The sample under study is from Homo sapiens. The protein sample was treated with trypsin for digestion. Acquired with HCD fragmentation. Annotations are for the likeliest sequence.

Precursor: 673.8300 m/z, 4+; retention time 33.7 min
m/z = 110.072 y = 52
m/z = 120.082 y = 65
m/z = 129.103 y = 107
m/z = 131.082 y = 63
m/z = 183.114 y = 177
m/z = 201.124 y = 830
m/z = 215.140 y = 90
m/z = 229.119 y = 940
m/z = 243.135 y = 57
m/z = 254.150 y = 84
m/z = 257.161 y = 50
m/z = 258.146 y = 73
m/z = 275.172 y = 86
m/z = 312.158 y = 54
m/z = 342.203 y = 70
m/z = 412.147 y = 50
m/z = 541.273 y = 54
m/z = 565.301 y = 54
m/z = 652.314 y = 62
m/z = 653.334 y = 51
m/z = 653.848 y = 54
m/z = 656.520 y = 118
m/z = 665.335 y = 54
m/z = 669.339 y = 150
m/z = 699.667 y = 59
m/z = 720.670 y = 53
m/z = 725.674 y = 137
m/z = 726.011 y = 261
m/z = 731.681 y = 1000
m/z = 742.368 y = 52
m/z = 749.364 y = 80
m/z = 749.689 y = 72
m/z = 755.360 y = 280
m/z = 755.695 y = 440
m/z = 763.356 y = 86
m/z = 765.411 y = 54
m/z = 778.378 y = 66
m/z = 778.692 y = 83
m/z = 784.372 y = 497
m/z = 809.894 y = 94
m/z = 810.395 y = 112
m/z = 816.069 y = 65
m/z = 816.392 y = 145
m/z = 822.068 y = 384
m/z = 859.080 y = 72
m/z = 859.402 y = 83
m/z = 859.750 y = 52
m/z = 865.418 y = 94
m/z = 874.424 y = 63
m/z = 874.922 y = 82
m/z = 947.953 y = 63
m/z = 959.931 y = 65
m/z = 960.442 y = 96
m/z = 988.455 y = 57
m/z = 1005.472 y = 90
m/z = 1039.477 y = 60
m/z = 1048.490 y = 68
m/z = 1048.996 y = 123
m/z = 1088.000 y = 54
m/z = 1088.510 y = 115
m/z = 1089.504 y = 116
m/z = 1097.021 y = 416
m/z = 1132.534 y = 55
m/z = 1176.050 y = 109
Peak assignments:
275.172: y2+
541.273: y4+
669.339: y5+
784.372: y6+
988.455: y8+
1089.504: y9+
809.894: y13++
874.424: y14++
947.953: y15++
1048.490: y17++
1097.021: y18++
731.681: y18+++
1132.534: y19++
755.360: y19+++
1176.050: y20++
822.068: y21+++
229.119: b2+
342.203: b3+
129.103: y1-H2O+
257.161: y2-H2O+
258.146: y2-NH3+
652.314: y5-NH3+
865.418: y14-H2O++
1039.477: y17-H2O++
1088.000: y18-H2O++
1088.510: y18-NH3++
201.124: a2+
215.140: int(EI-CO)
243.135: int(EI)
110.072: immonium H
120.082: immonium F
755.695: y19+++ isotope
810.395: y13++ isotope
874.922: y14++ isotope
1048.996: y17++ isotope
Candidate sequences:
1) VEISAPSNFEHRVHTGFDQHEQK - confident
PTMs: none
Chemical formula: C117H174N36O38
Calculated mass: 2691.2790 Da
Mass error: +4.4 ppm
Protein match: Serine/threonine-protein kinase PAK 4 (PAK4, O96013)